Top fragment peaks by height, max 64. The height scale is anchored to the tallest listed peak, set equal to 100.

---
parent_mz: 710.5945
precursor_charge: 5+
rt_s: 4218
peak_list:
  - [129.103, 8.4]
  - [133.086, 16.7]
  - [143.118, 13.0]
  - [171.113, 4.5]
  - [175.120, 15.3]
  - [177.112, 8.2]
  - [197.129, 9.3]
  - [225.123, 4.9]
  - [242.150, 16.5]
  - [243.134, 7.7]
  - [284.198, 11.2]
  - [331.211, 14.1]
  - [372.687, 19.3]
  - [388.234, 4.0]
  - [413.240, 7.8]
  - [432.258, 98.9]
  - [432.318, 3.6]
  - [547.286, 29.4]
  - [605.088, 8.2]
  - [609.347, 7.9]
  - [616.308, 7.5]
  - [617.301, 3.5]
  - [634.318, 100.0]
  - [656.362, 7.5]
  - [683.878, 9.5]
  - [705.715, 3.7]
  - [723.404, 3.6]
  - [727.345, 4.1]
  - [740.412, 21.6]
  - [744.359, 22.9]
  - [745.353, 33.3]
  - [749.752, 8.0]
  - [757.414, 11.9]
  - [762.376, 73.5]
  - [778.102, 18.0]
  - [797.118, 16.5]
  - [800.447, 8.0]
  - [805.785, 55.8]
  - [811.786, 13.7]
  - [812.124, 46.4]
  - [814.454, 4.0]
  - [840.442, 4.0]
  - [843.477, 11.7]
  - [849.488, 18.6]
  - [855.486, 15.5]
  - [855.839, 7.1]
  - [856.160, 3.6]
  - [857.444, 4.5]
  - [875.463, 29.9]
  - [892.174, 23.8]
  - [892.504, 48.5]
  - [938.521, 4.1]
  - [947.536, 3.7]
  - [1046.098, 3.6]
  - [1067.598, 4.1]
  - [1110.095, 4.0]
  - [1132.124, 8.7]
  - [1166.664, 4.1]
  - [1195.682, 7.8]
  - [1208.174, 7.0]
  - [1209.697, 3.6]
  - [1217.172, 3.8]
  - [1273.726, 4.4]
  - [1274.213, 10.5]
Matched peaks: y1 +R 175.120 | y3 +GV 331.211 | y4 +T 432.258 | y5 +D 547.286 | y6 +S 634.318 | y7 +Q 762.376 | y8 +I 875.463 | b2 +GL 171.113 | b3 +L 284.198 | b4 +E 413.240 | b6 +KD 656.362 | b12^2 683.878 | b13^2 +F 757.414 | b19^3 740.412 | b20^2 +L 1166.664 | b20^3 778.102 | b21^2 +T 1217.172 | b21^3 811.786 | b22^2 +L 1273.726 | b22^3 849.488 | b23^3 +Q 892.174 | y6-H2O 616.308 | y7-H2O 744.359 | y7-NH3 745.353 | y7-H2O^2 372.687 | y8-H2O 857.444 | b21-H2O^2 1208.174 | a2 143.118 | int LE-H2O 225.123 | int LQ 242.150 | int LE 243.134 | b23^3 isotope 892.504
Possible identities:
  GLLEKDFQKVAHFIHRGIELTLQIQSDTGVR - 99%
Modifications: none; Molecular formula: C159H258N46O46; Theoretical neutral mass: 3547.9263 Da; Intensity explained: 69%; Backbone bonds with an ion: 17 of 30; Protein: Serine hydroxymethyltransferase, cytosolic (SHMT1, P34896); Residues: 412-442; Order not fixed by the main ion series: G1-L2, K5-D6, F7-H12, I14-E19, G29-V30

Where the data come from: Taxon: Homo sapiens. Proteins were proteolysed with trypsin. The data were collected using HCD fragmentation.